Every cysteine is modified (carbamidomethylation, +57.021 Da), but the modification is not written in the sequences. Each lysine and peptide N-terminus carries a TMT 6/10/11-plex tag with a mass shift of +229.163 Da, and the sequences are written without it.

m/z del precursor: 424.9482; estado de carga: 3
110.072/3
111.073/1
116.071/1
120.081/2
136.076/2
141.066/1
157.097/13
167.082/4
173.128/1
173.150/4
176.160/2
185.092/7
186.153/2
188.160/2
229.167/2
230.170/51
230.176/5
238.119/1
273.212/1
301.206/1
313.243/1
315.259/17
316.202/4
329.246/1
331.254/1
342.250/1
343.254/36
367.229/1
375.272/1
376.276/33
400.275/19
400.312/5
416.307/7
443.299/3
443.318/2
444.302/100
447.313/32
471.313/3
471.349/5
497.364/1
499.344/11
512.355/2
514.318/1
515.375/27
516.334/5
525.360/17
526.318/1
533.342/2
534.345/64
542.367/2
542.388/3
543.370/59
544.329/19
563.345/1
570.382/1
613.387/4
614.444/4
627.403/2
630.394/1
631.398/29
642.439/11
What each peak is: b2 at 444.302; y3 at 534.345; b3 at 543.370; whole tag at 230.170; b1 at 343.254; y1 at 376.276; y2 at 447.313; y4 at 631.398; a3 at 515.375; b3-H2O at 525.360; a1 at 315.259; int. PS-CO at 157.097; b4 at 642.439; a2 at 416.307; int. PS at 185.092; y3-H2O at 516.334; int. PS-H2O at 167.082; y4²⁺ at 316.202; a4 at 614.444; y4-H2O at 613.387
ID: ITVVPSAK
Probability: 0.99
Chemical formula: C53[13C]8H107N11[15N]2O15; Monoisotopic mass: 1271.8219 Da; Mass error: +0.7 ppm; Cleavages seen: 7 of 7; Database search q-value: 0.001; From protein: GTP-binding protein 4 (GTPBP4, Q9BZE4); Observed mass: 1271.823 Da; Order not shown by the fragments: none

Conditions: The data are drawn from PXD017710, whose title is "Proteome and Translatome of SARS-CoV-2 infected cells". Material from Homo sapiens was analysed. Enzyme: trypsin. Recorded with HCD fragmentation (instrument: Q Exactive HF).